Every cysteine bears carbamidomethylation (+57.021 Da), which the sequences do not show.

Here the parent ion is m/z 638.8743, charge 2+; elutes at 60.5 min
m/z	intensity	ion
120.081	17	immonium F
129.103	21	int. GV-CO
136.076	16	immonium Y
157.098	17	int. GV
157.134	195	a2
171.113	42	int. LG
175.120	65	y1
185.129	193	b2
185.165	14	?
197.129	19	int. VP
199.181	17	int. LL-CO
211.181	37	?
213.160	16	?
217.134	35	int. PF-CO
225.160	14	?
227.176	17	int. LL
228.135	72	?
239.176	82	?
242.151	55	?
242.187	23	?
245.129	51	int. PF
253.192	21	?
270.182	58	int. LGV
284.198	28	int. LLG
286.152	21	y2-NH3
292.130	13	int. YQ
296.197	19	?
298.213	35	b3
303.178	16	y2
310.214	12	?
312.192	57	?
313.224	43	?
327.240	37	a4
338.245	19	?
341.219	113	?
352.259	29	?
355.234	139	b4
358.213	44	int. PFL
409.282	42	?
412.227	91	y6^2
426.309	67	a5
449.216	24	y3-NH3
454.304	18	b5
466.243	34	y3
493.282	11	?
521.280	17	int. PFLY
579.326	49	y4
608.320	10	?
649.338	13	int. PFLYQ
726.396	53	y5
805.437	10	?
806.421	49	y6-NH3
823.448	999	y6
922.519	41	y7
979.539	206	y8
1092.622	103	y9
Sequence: ALLGVPFLYQR
Conf.: 99%
Modified residues: none
Monoisotopic mass: 1275.7339 Da
Intensity explained: 80%
Protein: Altered inheritance of mitochondria protein 24, mitochondrial (FUG_LOCUS356327, A0A2H3G1E1)
Location: 113-123
Species: Gibberella zeae
Precursor neutral mass: 1275.734 Da
Order not shown by the fragments: A1-L2

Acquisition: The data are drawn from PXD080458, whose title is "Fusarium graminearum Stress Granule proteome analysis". Sampled organism(s): Fusarium graminearum. Recorded for this sample: extract: stress granule-enriched fraction. Protein cleavage by trypsin. Acquired on Q Exactive.